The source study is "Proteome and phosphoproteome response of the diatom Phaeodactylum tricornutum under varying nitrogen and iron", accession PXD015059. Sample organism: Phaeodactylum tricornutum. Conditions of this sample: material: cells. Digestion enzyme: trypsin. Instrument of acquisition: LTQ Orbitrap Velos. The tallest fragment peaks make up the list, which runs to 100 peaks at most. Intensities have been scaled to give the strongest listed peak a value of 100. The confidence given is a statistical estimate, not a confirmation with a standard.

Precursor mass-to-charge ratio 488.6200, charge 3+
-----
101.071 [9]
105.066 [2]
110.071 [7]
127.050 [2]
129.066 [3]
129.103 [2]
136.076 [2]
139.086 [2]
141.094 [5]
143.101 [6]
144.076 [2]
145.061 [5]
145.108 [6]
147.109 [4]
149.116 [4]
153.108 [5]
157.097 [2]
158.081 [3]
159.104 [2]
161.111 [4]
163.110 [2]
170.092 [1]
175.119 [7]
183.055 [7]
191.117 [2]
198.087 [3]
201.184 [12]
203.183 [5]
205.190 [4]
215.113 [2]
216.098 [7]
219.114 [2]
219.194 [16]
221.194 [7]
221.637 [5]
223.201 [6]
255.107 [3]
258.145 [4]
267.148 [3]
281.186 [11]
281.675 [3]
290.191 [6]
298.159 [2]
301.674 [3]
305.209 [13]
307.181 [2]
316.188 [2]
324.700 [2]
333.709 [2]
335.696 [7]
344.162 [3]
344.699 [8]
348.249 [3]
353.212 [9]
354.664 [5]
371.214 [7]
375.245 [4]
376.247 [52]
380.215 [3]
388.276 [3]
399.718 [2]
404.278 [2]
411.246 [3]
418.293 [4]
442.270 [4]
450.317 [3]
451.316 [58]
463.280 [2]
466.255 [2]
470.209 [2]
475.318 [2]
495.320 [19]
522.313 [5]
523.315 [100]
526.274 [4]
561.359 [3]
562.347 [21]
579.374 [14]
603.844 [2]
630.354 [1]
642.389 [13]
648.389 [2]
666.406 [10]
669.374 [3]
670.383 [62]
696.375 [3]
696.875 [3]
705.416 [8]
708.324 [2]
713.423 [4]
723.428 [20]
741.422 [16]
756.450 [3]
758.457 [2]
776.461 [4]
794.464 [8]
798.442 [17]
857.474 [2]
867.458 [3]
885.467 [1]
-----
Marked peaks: 101.07 Q immonium, 127.05 internal GS-H2O, 129.07 internal AG, 145.06 internal GS, 191.12 internal FA-CO, 198.09 internal SQ-H2O, 216.10 internal SQ, 219.11 internal FA, 281.68 y2-NH3²⁺, 290.19 y2²⁺, 305.21 whole tag, 324.70 y3-H2O²⁺, 333.71 y3²⁺, 353.21 y4-H2O²⁺, 376.25 b1, 451.32 y1, 495.32 a2, 523.32 b2, 562.35 y2-NH3, 579.37 y2, 642.39 a3, 648.39 y3-H2O, 666.41 y3, 670.38 b3, 705.42 y4-H2O, 713.42 a4, 723.43 y4, 741.42 b4, 776.46 y5-H2O, 794.46 y5, 798.44 b5, 857.47 a6, 867.46 b6-H2O, 885.47 b6
Best candidate: (+304.21)-AFFAGSQK(+304.21), 99%
Calculated monoisotopic mass: 1462.8394 Da | Bond coverage: 7 of 7 | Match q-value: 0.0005 | Protein match: Glycoside hydrolase family 31 N-terminal domain-containing protein (PTTT1_LOCUS51891, A0A8J9TND6) | Location: 282-289 | Species: Phaeodactylum tricornutum | Precursor neutral mass: 1462.838 Da